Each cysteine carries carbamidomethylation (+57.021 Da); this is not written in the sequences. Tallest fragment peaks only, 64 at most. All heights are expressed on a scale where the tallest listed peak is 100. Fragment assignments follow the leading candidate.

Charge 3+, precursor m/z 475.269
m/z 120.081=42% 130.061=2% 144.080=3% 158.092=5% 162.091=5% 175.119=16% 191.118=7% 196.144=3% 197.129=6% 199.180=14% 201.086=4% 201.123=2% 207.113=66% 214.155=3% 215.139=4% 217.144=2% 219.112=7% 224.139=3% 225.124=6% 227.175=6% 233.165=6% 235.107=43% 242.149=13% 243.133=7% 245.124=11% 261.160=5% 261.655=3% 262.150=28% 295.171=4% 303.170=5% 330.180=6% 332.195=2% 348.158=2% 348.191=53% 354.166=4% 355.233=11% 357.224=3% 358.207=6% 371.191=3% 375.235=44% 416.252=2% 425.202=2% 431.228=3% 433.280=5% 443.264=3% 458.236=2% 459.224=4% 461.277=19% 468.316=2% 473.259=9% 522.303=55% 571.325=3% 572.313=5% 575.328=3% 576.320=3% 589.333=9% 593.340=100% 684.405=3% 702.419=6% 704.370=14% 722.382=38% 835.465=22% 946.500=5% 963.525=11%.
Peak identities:
mz,ion
175.119,y1 +R
262.150,y2 +S
375.235,y3 +L
522.303,y4 +F
261.655,y4(2+)
593.340,y5 +A
722.382,y6 +E
835.465,y7 +L
963.525,y8 +Q
235.107,b2 +SF
348.191,b3 +L
461.277,b4 +I
589.333,b5 +Q
702.419,b6 +L
158.092,y1-NH3
245.124,y2-NH3
357.224,y3-H2O
358.207,y3-NH3
575.328,y5-H2O
704.370,y6-H2O
946.500,y8-NH3
473.259,y8-H2O(2+)
330.180,b3-H2O
443.264,b4-H2O
571.325,b5-H2O
684.405,b6-H2O
207.113,a2
433.280,a4
191.118,int. AF-CO
199.180,int. LI-CO
201.086,int. EA
201.123,int. LS
214.155,int. IQ-CO
215.139,int. LE-CO
219.112,int. AF
225.124,int. LE-H2O
227.175,int. LI
233.165,int. FL-CO
242.149,int. IQ
243.133,int. LE
261.160,int. FL
332.195,int. AFL
348.158,int. EAF
355.233,int. LIQ
371.191,int. QLE
468.316,int. LIQL
120.081,imm(F)
Top hit: SFLIQLEAFLSR (0.99)
Modified residues: none
Elemental formula: C67H106N16O18
From protein: Protrudin (ZFYVE27, Q5T4F4)
Protein positions: 151-162
Protein's organism: Homo sapiens
Stretches of unproven order: S1-F2

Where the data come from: Sample from Homo sapiens. The sample was digested using trypsin. Tandem mass spectra were obtained by HCD.